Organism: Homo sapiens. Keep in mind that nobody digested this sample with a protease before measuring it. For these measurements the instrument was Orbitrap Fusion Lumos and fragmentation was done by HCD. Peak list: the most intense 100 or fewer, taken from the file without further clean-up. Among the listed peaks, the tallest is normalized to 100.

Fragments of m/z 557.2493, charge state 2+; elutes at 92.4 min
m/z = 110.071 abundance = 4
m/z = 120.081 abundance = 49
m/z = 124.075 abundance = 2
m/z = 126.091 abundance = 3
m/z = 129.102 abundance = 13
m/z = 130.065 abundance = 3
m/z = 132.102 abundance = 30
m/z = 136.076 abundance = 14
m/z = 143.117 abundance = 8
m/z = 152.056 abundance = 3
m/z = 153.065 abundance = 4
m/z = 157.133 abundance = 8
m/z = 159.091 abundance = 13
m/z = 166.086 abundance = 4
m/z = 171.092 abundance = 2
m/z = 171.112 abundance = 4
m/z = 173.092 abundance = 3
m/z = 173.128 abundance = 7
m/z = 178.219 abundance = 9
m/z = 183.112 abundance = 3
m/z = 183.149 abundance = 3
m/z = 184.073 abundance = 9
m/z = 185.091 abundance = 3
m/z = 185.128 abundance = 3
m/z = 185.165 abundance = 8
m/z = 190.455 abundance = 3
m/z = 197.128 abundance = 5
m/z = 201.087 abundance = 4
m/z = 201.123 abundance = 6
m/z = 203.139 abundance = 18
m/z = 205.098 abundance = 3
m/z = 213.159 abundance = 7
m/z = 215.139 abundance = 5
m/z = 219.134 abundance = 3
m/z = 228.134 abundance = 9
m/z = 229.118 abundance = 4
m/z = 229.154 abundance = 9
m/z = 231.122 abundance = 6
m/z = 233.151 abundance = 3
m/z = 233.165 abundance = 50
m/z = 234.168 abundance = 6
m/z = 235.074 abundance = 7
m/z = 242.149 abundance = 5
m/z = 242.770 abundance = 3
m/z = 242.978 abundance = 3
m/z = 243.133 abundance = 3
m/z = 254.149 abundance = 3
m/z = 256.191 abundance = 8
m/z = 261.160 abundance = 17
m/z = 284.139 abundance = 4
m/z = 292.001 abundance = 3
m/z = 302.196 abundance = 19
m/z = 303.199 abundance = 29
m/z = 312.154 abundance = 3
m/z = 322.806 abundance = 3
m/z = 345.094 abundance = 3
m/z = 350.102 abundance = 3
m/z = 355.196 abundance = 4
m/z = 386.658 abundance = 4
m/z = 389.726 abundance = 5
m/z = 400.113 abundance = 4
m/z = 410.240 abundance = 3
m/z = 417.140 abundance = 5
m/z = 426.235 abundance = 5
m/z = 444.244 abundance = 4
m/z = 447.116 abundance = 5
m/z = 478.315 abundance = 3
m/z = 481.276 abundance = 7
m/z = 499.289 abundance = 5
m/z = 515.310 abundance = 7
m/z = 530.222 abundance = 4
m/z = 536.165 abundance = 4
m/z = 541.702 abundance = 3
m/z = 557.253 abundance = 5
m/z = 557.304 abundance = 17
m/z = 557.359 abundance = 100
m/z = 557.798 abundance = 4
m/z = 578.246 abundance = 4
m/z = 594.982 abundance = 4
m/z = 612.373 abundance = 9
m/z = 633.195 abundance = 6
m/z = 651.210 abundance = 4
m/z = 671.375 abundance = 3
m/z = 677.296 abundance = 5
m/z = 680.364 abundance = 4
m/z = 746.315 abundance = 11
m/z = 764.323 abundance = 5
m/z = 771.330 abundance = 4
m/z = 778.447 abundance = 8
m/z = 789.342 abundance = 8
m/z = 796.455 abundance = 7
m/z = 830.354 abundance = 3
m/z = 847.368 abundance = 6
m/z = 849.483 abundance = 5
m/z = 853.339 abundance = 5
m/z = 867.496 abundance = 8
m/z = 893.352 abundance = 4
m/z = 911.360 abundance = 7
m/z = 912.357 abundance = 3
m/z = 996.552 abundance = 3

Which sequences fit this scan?
FLWDDSM(ox)AL (prob. 99%)

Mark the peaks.
132.10 → y1
203.14 → y2
853.34 → y7
261.16 → b2
677.30 → b5
764.32 → b6
911.36 → b7
185.13 → y2-H2O
789.34 → y7-CH4SO
746.32 → b6-H2O
847.37 → b7-CH4SO
893.35 → b7-H2O
233.17 → a2
557.25 → precursor^2
350.10 → DSM(ox) internal
417.14 → WDD internal
530.22 → LWDD internal
120.08 → Imm-F
159.09 → Imm-W
234.17 → a2 13C
912.36 → b7 13C

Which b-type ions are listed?
b2, b5, b6 and b7.

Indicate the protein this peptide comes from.
Echinoderm microtubule-associated protein-like 2 (EML2, O95834), residues 626 to 634.

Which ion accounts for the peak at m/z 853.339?
The ion y7 accounts for m/z 853.339: the last 7 residues (WDDSMAL), charge 1+.